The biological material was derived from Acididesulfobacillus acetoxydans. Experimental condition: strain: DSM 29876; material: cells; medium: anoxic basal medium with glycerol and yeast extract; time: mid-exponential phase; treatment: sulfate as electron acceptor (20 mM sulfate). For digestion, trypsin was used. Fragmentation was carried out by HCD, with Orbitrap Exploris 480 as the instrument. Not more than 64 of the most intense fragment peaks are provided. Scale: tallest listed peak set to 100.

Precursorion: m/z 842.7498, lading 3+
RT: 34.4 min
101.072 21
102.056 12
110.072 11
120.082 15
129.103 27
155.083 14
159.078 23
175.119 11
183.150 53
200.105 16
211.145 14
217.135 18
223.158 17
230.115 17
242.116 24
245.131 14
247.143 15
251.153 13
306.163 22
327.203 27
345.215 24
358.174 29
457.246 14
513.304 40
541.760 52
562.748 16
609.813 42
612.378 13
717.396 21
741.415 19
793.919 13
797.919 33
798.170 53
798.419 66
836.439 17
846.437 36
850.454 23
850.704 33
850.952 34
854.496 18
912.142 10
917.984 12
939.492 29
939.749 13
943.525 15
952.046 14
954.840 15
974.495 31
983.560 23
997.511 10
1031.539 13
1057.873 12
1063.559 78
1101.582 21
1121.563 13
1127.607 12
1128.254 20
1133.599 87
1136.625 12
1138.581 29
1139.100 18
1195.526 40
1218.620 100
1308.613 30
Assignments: 175.12 y1, 717.40 y7, 846.44 y8, 974.50 y9, 1121.56 y10, 1218.62 y11, 609.81 y11^2+, 562.75 b9^2+, 1195.53 b10, 1308.61 b11, 101.07 immonium Q, 102.06 immonium E, 110.07 immonium H, 120.08 immonium F
Best candidate: MVHTPWNEEAIPFQEAAEIGTR (90%)
Modified residues: none
Mass error: +10.5 ppm
Bonds covered: 8 of 21
From protein: Stage IV sporulation protein A (DEACI_2607, A0A8S0Y3G1)
Residues: 119-140
Measured neutral mass: 2525.228 Da
Stretches of unproven order: M1-E9, A16-T21